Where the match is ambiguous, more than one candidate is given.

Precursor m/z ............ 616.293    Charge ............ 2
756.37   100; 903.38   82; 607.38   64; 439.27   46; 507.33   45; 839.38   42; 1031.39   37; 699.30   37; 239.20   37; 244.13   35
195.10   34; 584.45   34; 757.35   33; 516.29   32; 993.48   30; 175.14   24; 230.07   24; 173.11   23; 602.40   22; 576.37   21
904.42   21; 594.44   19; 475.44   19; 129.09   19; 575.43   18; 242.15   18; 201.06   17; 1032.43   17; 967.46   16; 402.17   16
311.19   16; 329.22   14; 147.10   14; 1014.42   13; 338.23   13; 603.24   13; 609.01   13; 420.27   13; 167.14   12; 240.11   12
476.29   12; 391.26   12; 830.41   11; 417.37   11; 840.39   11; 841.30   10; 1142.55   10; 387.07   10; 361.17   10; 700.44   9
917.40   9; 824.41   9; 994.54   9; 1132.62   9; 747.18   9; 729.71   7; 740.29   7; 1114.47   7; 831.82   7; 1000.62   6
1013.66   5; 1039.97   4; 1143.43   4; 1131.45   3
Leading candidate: VTQM[Oxidation]GPYTYR
Chance of being right: 0.99
Chemical formula: C54H82N14O17S
Monoisotopic mass: 1230.5703 Da
Matched intensity: 48%
Backbone bonds with an ion: 9 of 9
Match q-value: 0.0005
Source protein: Lysosome membrane protein 2a (scarb2a, Q8JGR8)
Order not shown by the fragments: none
Labelled peaks: 173.11 -> a2, 175.14 -> y1, 201.06 -> b2, 311.19 -> b3-18, 329.22 -> b3, 338.23 -> y2, 439.27 -> y3, 516.29 -> y8(2+), 602.40 -> y4, 607.38 -> parent-18(2+), 699.30 -> y5, 700.44 -> y5 13C, 756.37 -> y6, 757.35 -> y6 13C, 903.38 -> y7, 904.42 -> y7 13C, 1014.42 -> y8-17, 1031.39 -> y8, 1032.43 -> y8 13C, 1114.47 -> y9-18, 1132.62 -> y9

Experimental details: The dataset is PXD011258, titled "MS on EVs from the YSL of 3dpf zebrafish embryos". The sample was prepared from Danio rerio. The sample: material: extracellular vesicles. The protease here was trypsin. The spectra come from LTQ Orbitrap, and fragmentation was by HCD. The fragment scans are low resolution (about ±0.5 m/z).